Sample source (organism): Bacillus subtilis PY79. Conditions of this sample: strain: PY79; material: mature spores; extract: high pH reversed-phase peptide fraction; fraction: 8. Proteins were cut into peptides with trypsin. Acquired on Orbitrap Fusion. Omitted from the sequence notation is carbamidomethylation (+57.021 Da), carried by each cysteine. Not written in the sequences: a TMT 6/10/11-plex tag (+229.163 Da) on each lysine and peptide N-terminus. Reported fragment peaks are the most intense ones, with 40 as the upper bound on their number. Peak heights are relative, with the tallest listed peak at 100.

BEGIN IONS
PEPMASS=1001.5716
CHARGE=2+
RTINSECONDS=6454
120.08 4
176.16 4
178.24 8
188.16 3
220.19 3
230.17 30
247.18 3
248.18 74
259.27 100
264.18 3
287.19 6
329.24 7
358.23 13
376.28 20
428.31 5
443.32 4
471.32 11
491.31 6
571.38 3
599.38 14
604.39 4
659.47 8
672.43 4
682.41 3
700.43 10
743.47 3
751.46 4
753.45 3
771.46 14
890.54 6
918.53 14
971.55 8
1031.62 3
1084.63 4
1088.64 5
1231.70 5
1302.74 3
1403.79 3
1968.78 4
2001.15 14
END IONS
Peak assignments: 230.17 (whole tag), 376.28 (y1), 918.53 (b7), 771.46 (b6), 599.38 (b4), 358.23 (b2), 471.32 (b3), 700.43 (b5), 971.55 (y6), 890.54 (a7), 491.31 (y2), 287.19 (b1), 1231.70 (y8), 1088.64 (b9), 443.32 (a3), 120.08 (immonium F), 604.39 (y3), 751.46 (y4), 672.43 (a5), 1084.63 (y7), 753.45 (b6-H2O), 571.38 (a4), 1031.62 (b8), 1403.79 (y10), 743.47 (a6), 682.41 (b5-H2O), 1302.74 (y9)
Best candidate: GALQTAFIGYFLDK (almost certain, 99%)
Modified residues: only the fixed ones; Formula: C90[13C]8H150N18[15N]2O24; Explained intensity: 47%; Bond coverage: 13 of 13; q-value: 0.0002; Protein's organism: Bacillus subtilis; Observed mass: 2001.129 Da; Order not shown by the fragments: none